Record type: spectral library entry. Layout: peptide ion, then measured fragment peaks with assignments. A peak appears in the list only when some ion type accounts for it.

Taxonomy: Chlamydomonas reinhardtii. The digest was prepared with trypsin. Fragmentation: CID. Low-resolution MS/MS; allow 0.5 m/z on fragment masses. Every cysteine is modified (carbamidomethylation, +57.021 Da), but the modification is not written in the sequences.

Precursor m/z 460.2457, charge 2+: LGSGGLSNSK
315.1   4 b4,
366.2   10 y8-H2O(2+),
435.2   5 y4,
451.3   100 precursor-H2O(2+),
662.4   7 y7,
749.3   12 y8,
750.3   4 y8 M+1,
806.5   4 y9,
807.4   3 y9 M+1
How sure: 99%

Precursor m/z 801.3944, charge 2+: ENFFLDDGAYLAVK
317.5   8 y3,
373.4   19 b3-H2O,
391.4   9 b3,
430.5   9 y4,
520.4   28 b4-H2O,
538.4   7 b4,
593.6   16 y5,
606.7   8 y11(2+),
633.5   12 b5-H2O,
651.5   13 b5,
680.3   11 y12(2+),
721.6   21 y7,
722.6   6 y7 M+1,
766.5   7 b6,
836.6   29 y8,
837.7   8 y8 M+1,
951.6   100 y9,
952.5   32 y9 M+1,
991.5   8 b9-H2O,
1064.7   70 y10,
1065.6   27 y10 M+1,
1154.5   7 b10-H2O,
1211.7   41 y11,
1212.7   21 y11 M+1,
1267.6   5 b11-H2O,
1285.6   7 b11,
1356.7   5 b12,
1358.7   14 y12,
1359.8   8 y12 M+1,
1455.7   9 b13,
1456.7   7 b13 M+1
How sure: 99%